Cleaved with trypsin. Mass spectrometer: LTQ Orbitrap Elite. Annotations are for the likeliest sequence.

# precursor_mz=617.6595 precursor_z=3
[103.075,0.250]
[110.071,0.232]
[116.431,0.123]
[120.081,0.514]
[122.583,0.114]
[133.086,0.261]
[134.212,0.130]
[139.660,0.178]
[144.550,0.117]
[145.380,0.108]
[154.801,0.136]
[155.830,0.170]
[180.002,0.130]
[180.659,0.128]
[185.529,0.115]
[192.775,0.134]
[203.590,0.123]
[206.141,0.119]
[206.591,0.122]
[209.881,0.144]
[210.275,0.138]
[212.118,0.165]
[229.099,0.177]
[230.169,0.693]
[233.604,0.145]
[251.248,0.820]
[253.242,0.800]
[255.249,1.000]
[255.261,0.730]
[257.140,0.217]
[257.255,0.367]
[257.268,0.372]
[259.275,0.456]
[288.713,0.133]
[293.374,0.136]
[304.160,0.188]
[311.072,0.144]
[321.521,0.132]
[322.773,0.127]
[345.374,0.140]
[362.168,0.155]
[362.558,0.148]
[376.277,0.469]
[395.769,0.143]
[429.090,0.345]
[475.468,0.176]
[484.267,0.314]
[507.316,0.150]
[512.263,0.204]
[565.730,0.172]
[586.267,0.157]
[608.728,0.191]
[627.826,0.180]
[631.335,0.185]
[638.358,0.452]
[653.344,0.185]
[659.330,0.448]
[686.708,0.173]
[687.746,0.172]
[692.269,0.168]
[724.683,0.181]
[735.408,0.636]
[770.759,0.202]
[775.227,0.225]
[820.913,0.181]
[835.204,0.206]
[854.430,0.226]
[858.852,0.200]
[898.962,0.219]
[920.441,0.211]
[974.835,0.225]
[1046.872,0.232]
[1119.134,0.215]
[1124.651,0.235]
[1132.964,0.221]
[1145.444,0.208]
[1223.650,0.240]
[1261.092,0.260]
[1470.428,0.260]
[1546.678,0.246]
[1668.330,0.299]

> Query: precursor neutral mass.
Multiplying (m/z − 1.00728) by 3 gives a neutral mass of 1849.957 Da.

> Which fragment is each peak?
cleaved tag at 230.169, y4 at 735.408, immonium F at 120.081, y1 at 376.277, y3 at 638.358, b6 at 659.330, a5 at 484.267, immonium H at 110.071, b8 at 920.441, b5 at 512.263, a6 at 631.335, y2 at 507.316

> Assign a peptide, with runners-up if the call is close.
FGGLHFFNPVPMMK[+229.1629]
ID confidence: 99%